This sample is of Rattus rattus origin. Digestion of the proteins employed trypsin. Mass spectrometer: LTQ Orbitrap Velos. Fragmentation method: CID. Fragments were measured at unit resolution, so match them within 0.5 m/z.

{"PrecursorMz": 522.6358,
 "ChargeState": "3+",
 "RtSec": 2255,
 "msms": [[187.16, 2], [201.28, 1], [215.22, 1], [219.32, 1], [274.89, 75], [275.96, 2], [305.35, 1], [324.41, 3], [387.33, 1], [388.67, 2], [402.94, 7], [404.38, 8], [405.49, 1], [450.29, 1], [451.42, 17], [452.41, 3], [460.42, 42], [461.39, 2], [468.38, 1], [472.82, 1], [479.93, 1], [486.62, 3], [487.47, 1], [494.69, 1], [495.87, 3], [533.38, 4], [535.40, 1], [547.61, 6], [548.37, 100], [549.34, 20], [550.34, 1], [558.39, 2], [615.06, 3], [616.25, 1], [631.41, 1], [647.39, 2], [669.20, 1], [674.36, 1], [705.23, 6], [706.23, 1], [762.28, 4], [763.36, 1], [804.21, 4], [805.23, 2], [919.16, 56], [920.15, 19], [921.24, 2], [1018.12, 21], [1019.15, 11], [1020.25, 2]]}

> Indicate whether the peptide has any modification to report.
Yes, modified as follows: an iTRAQ 8-plex tag on the N-terminus and an iTRAQ 8-plex tag on K9.

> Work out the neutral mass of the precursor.
Applying (m/z − 1.00728) × 3 yields 1564.886 Da.

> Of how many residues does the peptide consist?
It has 9 residues.

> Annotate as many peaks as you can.
y2 at 548.37; y2^2 at 274.89; y3^2 at 324.41; y4 at 762.28; b1 at 404.38; b2 at 533.38; b4 at 705.23; b5 at 804.21; b5^2 at 402.94; b6 at 919.16; b6^2 at 460.42; b7 at 1018.12; y1 or b6-H2O^2 at 451.42; b1 iso1 at 405.49; y2 iso1 at 549.34; b4 iso1 at 706.23; y4 iso1 at 763.36; b5 iso1 at 805.23; b6 iso1 at 920.15; b7 iso1 at 1019.15

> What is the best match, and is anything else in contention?
[iTRAQ8plex]-VEGDVDVPK[iTRAQ8plex] (99%)

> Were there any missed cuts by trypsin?
Count: 0.

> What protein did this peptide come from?
Gasdermin A (Gsdma, D3ZA32, Rattus norvegicus), residues 89 to 97.

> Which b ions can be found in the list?
b1, b2, b4, b5, b6 and b7.